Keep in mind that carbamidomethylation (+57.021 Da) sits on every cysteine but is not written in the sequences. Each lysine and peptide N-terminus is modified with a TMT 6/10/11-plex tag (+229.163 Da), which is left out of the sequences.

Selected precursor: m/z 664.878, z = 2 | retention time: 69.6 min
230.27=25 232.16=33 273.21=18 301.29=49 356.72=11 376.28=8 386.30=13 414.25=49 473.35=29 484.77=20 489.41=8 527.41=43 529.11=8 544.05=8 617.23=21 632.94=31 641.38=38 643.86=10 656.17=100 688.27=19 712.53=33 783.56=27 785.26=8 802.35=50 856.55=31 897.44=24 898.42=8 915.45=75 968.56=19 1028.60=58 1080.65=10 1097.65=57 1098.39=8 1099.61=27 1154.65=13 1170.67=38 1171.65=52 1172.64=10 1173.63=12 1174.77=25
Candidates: {"AILNAANAEGR": "confident, 99%"}
Modified residues: only the fixed ones
Monoisotopic mass: 1327.7411 Da
Explained intensity: 68%
Backbone bonds with an ion: 9 of 10
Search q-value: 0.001
From protein: SPFH/Band 7/PHB domain protein (PAPYR_7212, A0ABQ8UFV8)
Protein positions: 286-296
Termini: one end was not made by the enzyme
Order taken from the database: N7-A8
Annotated peaks:
- 656.17: precursor-18^2+
- 915.45: y9
- 1028.60: y10
- 1097.65: b9
- 802.35: y8
- 301.29: b1
- 414.25: b2
- 527.41: b3
- 641.38: b4
- 712.53: b5
- 232.16: y2
- 783.56: b6
- 897.44: b7 or y9-18
- 617.23: y6
- 968.56: b8
- 688.27: y7
- 273.21: a1
- 386.30: a2
- 1154.65: b10
- 1080.65: b9-17
- 785.26: y8-17
- 529.11: y5-17

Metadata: The sample was prepared from Paratrimastix pyriformis. Sample details: material: cells; tmt channels: differential centrifugation subcellular fractions (LOPIT). Protease used: trypsin. Mass spectrometer Orbitrap Fusion, fragmentation CID. Fragments were measured at unit resolution, so match them within 0.5 m/z.